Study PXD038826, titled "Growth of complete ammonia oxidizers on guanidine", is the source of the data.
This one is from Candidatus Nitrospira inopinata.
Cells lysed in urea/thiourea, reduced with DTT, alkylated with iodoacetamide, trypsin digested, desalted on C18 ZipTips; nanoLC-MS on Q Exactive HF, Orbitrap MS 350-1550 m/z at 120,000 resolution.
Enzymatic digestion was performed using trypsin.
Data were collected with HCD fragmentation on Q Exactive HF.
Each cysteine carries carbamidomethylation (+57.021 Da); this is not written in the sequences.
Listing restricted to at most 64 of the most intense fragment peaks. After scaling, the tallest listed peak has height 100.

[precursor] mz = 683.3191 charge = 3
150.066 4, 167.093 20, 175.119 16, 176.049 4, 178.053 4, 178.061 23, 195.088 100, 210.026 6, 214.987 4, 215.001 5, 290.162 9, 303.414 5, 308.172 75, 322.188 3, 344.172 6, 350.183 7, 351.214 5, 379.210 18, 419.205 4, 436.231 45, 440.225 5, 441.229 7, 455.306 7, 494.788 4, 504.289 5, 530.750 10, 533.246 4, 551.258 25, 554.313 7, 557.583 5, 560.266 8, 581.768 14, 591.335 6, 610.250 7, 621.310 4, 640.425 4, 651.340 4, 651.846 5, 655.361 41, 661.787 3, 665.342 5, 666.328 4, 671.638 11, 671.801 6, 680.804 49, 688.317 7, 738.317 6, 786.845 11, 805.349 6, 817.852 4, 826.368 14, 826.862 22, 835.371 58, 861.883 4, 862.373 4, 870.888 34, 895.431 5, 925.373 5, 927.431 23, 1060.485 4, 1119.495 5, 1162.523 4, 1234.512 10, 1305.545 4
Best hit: GHLAPPDGQDSERHDNFR
Conf.: very strong, 99%
Modified residues: none | Molecular formula: C85H126N30O30 | Calculated monoisotopic mass: 2046.9256 Da | Mass error: +4.8 ppm | Cleavages seen: 11 of 17 | Protein's organism: Candidatus Nitrospira | Observed mass: 2046.935 Da | Stretches of unproven order: G1-H2, D7-D10, S11-R13
What each peak is:
mz,ion
167.093,a2
175.119,y1
195.088,b2
290.162,b3-H2O
308.172,b3
322.188,y2
351.214,a4
379.210,b4
419.205,y3-NH3
436.231,y3
530.750,y8^2
533.246,y4-H2O
551.258,y4
610.250,internal PPDGQD
688.317,y5
738.317,y12^2
786.845,y13^2
826.368,y14-H2O^2
826.862,y14-NH3^2
835.371,y14^2
861.883,y15-H2O^2
862.373,y15-NH3^2
870.888,y15^2
927.431,y16^2
1060.485,y8